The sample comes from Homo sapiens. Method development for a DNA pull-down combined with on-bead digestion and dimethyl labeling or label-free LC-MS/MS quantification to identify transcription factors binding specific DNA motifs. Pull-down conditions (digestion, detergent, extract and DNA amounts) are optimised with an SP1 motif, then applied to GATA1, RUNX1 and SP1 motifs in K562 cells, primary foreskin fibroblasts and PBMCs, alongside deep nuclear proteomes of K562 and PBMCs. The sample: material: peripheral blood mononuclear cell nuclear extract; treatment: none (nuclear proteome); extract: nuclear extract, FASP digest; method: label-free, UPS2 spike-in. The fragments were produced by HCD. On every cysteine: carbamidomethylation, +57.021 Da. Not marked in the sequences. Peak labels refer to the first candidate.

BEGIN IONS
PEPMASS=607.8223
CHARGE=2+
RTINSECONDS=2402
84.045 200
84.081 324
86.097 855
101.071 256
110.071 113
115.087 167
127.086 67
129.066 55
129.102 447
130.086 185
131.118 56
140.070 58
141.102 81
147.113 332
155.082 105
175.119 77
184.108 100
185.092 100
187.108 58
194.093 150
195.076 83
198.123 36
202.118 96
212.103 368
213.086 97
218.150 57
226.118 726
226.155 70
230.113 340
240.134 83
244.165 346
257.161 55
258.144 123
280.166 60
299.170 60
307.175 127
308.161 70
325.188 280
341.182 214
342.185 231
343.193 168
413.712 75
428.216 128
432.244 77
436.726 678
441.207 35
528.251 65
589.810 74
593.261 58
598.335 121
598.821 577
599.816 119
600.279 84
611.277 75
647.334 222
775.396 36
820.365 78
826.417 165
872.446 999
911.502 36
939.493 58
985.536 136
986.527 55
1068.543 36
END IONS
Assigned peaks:
mz,ion
147.113,y1
244.165,y2
432.244,y4
647.334,y6
775.396,y7
872.446,y8
436.726,y8 2+
985.536,y9
230.113,b2
129.102,y1-H2O
130.086,y1-NH3
226.155,y2-H2O
428.216,y8-NH3 2+
212.103,b2-H2O
213.086,b2-NH3
325.188,b3-H2O
101.071,a1
202.118,a2
598.821,parent-H2O 2+
198.123,internal-PQ-CO
226.118,internal-PQ
441.207,internal-PQSQ
84.045,imm Q-NH3
84.081,imm K-NH3
86.097,imm L/I
Putative peptide: QTLPQSQSTPK, 99%
Modified residues: none; Elemental formula: C51H87N15O19; Monoisotopic mass: 1213.6303 Da; Precursor mass error: -0.2 ppm; Matched intensity: 68%; Protein: POU domain, class 2, transcription factor 1 (POU2F1, P14859); Location: 262-272; Taxon: Homo sapiens; Measured neutral mass: 1213.630 Da; Order not shown by the fragments: Q1-T2, S6-Q7, S8-T9